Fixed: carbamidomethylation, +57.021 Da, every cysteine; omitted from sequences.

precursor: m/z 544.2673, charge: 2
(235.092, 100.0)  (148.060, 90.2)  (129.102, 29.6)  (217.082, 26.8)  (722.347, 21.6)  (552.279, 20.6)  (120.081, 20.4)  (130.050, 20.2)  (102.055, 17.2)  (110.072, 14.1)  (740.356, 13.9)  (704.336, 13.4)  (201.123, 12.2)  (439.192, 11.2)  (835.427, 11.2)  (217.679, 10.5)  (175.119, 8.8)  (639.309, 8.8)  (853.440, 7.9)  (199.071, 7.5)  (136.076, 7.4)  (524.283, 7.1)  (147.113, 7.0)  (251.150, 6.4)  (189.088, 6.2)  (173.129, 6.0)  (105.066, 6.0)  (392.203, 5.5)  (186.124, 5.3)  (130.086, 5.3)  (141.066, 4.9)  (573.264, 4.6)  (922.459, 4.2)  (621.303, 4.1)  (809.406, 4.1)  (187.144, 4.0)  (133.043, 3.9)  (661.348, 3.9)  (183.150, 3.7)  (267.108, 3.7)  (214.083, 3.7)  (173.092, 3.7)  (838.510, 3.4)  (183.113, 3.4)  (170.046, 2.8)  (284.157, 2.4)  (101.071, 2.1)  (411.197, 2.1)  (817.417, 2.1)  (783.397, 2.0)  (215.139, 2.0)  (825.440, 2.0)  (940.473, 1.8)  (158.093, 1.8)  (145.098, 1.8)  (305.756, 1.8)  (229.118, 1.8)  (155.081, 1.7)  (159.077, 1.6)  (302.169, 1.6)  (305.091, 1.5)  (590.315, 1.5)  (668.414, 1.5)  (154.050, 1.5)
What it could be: {"ATEHLSTLSE": "very high, 99%"}
Modifications: none
Calculated mass: 1086.5193 Da
Mass error: +0.7 ppm
Share of listed intensity explained: 70%
Backbone bonds with an ion: 7 of 9
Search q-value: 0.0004
Organism: Homo sapiens
Precursor neutral mass: 1086.520 Da
Order not shown by the fragments: A1-T2, E3-H4
Explained peaks: immonium E at 102.055, immonium H at 110.072, y1-H2O at 130.050, a2 at 145.098, y1 at 148.060, b2-H2O at 155.081, b2 at 173.092, int LS-CO at 173.129, int LS-H2O at 183.113, int TL-CO at 187.144, int ST at 189.088, int LS at 201.123, int TL at 215.139, y2-H2O at 217.082, y2 at 235.092, int HL at 251.150, int EH at 267.108, int LST at 302.169, a4 at 411.197, b4 at 439.192, a5 at 524.283, b5 at 552.279, b6-H2O at 621.303, b6 at 639.309, b7-H2O at 722.347, b7 at 740.356, b8-H2O at 835.427, b8 at 853.440, b9-H2O at 922.459, b9 at 940.473

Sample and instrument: Source organism: Homo sapiens. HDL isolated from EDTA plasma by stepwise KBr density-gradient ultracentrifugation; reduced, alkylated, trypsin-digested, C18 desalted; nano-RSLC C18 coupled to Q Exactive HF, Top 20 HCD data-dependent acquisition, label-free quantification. Sample details: material: HDL from plasma; clinical group: healthy control (potential kidney donor). Proteins were cut into peptides with trypsin.